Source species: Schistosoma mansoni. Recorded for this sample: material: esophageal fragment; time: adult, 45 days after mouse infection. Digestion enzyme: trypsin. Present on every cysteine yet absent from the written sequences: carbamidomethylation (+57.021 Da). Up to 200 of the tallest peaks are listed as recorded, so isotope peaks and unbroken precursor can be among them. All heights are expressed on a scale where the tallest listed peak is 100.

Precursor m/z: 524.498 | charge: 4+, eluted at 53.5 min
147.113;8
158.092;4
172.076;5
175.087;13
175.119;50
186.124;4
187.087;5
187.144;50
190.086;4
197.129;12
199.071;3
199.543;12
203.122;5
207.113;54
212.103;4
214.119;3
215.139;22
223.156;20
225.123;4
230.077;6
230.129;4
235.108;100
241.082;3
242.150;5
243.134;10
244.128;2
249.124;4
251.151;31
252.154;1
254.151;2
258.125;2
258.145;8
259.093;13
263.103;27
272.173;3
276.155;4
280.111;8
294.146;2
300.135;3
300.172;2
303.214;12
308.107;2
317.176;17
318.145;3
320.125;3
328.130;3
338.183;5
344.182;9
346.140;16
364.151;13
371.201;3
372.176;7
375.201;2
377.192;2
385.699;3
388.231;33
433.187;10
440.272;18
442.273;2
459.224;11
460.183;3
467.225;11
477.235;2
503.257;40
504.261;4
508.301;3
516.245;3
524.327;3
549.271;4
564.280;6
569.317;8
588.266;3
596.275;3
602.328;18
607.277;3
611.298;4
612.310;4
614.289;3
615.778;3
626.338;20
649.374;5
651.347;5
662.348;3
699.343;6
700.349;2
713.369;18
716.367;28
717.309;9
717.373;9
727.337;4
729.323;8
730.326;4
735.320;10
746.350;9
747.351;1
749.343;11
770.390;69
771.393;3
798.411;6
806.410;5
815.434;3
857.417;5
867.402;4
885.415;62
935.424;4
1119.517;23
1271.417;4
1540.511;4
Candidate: DFTLEELQSFDGSGEHKR
Conf.: 99%
PTMs: none; Elemental formula: C90H135N25O33; Monoisotopic mass: 2093.9654 Da; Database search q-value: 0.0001; Protein's organism: Schistosoma mansoni; Neutral mass: 2093.963 Da
Ions assigned: 158.09 y1-NH3, 175.12 y1, 187.14 internal TL-CO, 197.13 internal TL-H2O, 215.14 internal TL, 225.12 internal LE-H2O, 235.11 a2, 241.08 internal EE-H2O, 242.15 internal LQ, 243.13 internal LE, 249.12 internal FT, 259.09 internal EE, 263.10 b2, 276.16 y4-H2O^2, 303.21 y2, 320.13 internal FDG, 344.18 internal TLE, 346.14 b3-H2O, 364.15 b3, 372.18 internal LEE, 385.70 y7^2, 440.27 y3, 459.22 b4-H2O, 477.24 b4, 569.32 y4, 588.27 b5-H2O, 615.78 y11-NH3^2, 626.34 y5, 713.37 y6, 717.31 b6-H2O, 735.32 b6, 770.39 y7, 771.39 y7 iso1, 857.42 y15-H2O^2, 867.40 y8-H2O, 885.42 y8, 1119.52 y10
Another precursor seems to contribute: HLSEFDKCFIVNVDNVR/4 at m/z 523.76, with 251.15 b2, 338.18 b3, 388.23 y3, 467.23 b4, 503.26 y4, 602.33 y5, 716.37 y6, 729.32 b6, 815.43 y7